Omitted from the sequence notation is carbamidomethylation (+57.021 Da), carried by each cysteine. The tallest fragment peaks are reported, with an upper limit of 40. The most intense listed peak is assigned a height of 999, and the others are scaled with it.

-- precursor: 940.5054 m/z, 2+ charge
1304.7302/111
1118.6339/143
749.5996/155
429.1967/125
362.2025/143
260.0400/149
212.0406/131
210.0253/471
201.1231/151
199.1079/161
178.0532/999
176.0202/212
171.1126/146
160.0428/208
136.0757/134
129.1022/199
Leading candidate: TPTEFSVTVKLDTVSQK
Probability: 90%
PTMs: none | Theoretical neutral mass: 1878.9939 Da | Precursor mass error: +1.3 ppm | Explained intensity: 28% | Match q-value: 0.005 | Residues the ladder does not order: T1-P2, T3-E4, S6-V7, T8-V14, S15-K17
Assigned peaks: {"129.1022": "y1-H2O", "171.1126": "a2", "199.1079": "b2", "362.2025": "y3", "429.1967": "b4", "1118.6339": "y10", "1304.7302": "y12"}

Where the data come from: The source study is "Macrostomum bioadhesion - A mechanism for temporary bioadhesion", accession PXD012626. The origin of the sample is Macrostomum lignano. Protease used: trypsin. The measurements used Q Exactive as the mass spectrometer and HCD for fragmentation.